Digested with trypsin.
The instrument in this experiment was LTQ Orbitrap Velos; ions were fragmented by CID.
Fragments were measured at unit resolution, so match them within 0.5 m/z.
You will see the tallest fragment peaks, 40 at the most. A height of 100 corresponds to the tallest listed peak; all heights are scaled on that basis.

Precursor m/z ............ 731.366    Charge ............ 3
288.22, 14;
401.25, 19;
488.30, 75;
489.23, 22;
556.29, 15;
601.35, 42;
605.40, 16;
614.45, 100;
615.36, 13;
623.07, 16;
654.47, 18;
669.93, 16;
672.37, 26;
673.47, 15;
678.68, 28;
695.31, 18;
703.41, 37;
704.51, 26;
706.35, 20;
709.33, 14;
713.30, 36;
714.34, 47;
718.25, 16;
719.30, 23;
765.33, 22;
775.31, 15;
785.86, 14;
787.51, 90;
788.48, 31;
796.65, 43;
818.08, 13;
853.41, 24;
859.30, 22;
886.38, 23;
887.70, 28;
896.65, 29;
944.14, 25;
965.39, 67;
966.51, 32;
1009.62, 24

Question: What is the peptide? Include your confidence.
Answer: FQTVM[Oxidation]VNEPDEVDAISILR [firm, 99%]

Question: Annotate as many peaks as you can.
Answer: {"288.22": "y2", "401.25": "y3", "488.30": "y4", "489.23": "y4 iso1", "601.35": "y5", "614.45": "y11^2", "669.93": "y12-H2O^2", "672.37": "y6", "673.47": "y6 iso1", "678.68": "y12^2", "703.41": "b12^2", "785.86": "y14^2", "787.51": "y7", "788.48": "y7 iso1", "796.65": "b14^2", "859.30": "y15^2", "886.38": "y8", "896.65": "b16^2", "944.14": "b17-H2O^2", "965.39": "b8", "966.51": "b8 iso1", "1009.62": "b18^2"}

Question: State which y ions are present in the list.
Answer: y2, y3, y4, y5, y6, y7, y8, y11, y12, y14 and y15.

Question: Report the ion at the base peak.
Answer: The signal at m/z 614.45 corresponds to y11^2, namely the last 11 residues (PDEVDAISILR), charge 2+.

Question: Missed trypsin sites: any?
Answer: No, none.